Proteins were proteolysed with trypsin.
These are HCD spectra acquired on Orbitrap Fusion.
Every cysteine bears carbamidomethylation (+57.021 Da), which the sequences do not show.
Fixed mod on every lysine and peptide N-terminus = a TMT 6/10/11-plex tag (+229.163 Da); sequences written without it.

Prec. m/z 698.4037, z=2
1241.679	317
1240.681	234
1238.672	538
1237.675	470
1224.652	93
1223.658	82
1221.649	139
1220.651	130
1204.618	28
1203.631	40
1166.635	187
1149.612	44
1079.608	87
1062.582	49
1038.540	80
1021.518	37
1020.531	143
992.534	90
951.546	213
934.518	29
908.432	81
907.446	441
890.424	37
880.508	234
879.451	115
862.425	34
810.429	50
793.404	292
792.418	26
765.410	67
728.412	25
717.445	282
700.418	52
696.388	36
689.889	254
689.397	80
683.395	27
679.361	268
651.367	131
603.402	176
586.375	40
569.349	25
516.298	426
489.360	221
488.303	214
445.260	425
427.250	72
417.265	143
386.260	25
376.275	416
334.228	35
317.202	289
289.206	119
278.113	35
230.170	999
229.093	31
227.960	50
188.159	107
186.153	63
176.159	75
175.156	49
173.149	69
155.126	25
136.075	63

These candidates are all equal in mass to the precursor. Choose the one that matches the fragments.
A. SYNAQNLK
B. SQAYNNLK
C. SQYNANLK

B

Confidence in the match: 0.99
Assignments:
136.075 imm(Y)
229.093 internal-NN
230.170 cleaved tag
278.113 internal-YN
289.206 a(1)+
317.202 b(1)+
376.275 y(1)+
417.265 a(2)+
427.250 b(2)-H2O+
445.260 b(2)+
488.303 a(3)+
489.360 y(2)+
516.298 b(3)+
586.375 y(3)-NH3+
603.402 y(3)+
651.367 a(4)+
679.361 b(4)+
689.397 parent-H2O++
689.889 parent-NH3++
700.418 y(4)-NH3+
717.445 y(4)+
765.410 a(5)+
793.404 b(5)+
879.451 a(6)+
880.508 y(5)+
890.424 b(6)-NH3+
907.446 b(6)+
934.518 y(6)-NH3+
951.546 y(6)+
992.534 a(7)+
1020.531 b(7)+
1062.582 y(7)-NH3+
1079.608 y(7)+